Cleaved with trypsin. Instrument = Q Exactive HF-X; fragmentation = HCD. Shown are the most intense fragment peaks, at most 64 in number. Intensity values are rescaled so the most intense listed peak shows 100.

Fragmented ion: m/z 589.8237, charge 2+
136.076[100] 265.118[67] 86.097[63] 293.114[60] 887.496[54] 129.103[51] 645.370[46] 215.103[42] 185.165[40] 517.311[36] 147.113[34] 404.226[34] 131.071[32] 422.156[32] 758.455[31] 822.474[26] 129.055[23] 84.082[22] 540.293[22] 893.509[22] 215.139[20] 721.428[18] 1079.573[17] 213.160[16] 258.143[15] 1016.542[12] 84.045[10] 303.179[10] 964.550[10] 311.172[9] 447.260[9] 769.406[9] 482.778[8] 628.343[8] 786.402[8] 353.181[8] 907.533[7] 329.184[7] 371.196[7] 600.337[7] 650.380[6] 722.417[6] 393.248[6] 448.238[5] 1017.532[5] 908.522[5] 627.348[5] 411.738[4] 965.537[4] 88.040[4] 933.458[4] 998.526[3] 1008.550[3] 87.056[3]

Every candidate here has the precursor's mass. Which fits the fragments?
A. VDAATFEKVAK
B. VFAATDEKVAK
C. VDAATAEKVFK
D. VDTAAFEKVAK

VDAATAEKVFK, labeled C.

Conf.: 99%
Peak assignments: 147.113 y1, 393.248 y3, 721.428 y6, 822.474 y7, 411.738 y7++, 893.509 y8, 447.260 y8++, 964.550 y9, 482.778 y9++, 1079.573 y10, 540.293 y10++, 215.103 b2, 786.402 b8, 129.103 y1-H2O, 258.143 a3, 311.172 internal AEK-H2O, 329.184 internal AEK, 84.045 E-H2O immonium, 84.082 K-NH3 immonium, 88.040 D immonium